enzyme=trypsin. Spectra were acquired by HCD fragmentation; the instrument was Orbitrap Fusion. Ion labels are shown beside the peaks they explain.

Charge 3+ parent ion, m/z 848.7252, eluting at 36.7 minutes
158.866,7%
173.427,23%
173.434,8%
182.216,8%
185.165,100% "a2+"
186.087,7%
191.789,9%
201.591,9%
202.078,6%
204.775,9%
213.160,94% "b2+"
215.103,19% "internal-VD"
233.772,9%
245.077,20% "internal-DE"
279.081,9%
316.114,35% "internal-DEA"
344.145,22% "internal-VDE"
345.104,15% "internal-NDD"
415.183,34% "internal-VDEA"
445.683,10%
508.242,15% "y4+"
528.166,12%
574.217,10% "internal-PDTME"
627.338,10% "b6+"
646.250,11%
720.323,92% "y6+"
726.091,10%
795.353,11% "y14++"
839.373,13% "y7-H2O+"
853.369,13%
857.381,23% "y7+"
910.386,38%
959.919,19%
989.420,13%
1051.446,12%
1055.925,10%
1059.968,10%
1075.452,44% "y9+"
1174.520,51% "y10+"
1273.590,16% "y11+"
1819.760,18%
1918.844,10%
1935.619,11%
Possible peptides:
* LVVDEAVNDDNSVVSMHPDTMEK (prob. 90%)
Modified residues: none
Elemental formula: C105H170N28O41S2
Theoretical neutral mass: 2543.1520 Da
Intensity explained: 67%
Observed mass: 2543.154 Da
Order not fixed by the main ion series: L1-V2, V3-A6, V7-D9, D10-S12, S15-M16, P18-D19, T20-K23